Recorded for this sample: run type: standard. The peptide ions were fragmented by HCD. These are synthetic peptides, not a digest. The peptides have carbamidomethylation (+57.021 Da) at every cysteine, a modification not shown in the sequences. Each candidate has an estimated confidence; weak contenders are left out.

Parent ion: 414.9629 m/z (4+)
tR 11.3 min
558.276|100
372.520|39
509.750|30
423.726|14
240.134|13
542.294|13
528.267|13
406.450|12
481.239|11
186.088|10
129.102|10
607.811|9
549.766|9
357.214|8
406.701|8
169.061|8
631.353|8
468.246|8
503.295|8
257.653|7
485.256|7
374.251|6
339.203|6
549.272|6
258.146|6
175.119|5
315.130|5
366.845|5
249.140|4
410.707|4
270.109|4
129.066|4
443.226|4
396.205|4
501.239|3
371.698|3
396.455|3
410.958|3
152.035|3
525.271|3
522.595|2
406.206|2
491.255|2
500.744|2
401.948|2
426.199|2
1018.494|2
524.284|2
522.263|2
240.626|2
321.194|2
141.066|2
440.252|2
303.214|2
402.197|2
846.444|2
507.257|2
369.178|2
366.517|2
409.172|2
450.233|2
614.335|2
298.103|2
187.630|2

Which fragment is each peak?
y1 +R (175.119), y2 +K (303.214), y3 +A (374.251), y3++ (187.630), y4 +E (503.295), y5 +Q (631.353), y7 +SQ (846.444), y7++ (423.726), y8++ +D (481.239), y9 +G (1018.494), y9++ (509.750), y10++ +P (558.276), y10+++ (372.520), y11++ +V (607.811), y13+++ +EK (491.255), b2 +GQ (186.088), b3 +E (315.130), b4 +K (443.226), b5 +V (542.294), y6-NH3++ (371.698), y9-H2O++ (500.744), y9-NH3++ (501.239), y10-H2O++ (549.272), y10-NH3++ (549.766), b2-NH3 (169.061), b3-NH3 (298.103), b4-NH3 (426.199), b5-H2O (524.284), b5-NH3 (525.271), parent-NH3++++ (410.707), internal-EK-H2O (240.134), internal-EK (258.146), internal-PGD (270.109), internal-EKV-H2O (339.203), internal-EKV (357.214), internal-VPGD (369.178), parent-NH3++++ M+1 (410.958)

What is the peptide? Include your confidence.
GQEKVPGDSQQEAKR
Probability correct: 99%
Lower-ranked matches: -